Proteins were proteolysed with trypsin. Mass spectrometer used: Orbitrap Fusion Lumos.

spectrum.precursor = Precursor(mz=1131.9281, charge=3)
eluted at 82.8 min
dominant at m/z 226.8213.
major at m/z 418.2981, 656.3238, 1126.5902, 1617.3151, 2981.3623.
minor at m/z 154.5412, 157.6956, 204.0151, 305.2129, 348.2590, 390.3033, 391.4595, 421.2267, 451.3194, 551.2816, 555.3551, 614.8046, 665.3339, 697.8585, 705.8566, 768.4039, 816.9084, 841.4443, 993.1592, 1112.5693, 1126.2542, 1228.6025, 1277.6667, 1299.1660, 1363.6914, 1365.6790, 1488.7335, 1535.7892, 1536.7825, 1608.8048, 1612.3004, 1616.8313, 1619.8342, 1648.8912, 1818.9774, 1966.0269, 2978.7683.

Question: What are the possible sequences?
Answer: (+304.21)-IHNGDMQQTVFGILGINEEEQREK(+304.21)
Confidence in the match: very high, 99%
Other possibilities: none

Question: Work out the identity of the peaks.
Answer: y(1) = 451.32 | y(8) = 1365.68 | y(10) = 1535.79 | y(10)++ = 768.40 | y(11) = 1648.89 | y(13) = 1818.98 | y(14) = 1966.03 | y(23)++ = 1488.73 | b(1) = 418.30 | b(2) = 555.36 | b(5) = 841.44 | b(5)++ = 421.23 | b(8) = 1228.60 | b(8)++ = 614.80 | b(9)++ = 665.33 | b(12)++ = 816.91 | b(9)-H2O++ = 656.32 | b(10)-H2O++ = 705.86 | a(1) = 390.30 | precursor-NH3+++ = 1126.25 | tag ion = 305.21 | precursor-NH3+++ isotope = 1126.59 | y(10) isotope = 1536.78

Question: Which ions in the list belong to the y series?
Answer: y1, y8, y10, y11, y13, y14 and y23.

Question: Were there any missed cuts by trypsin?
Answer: 1 in total, after R22.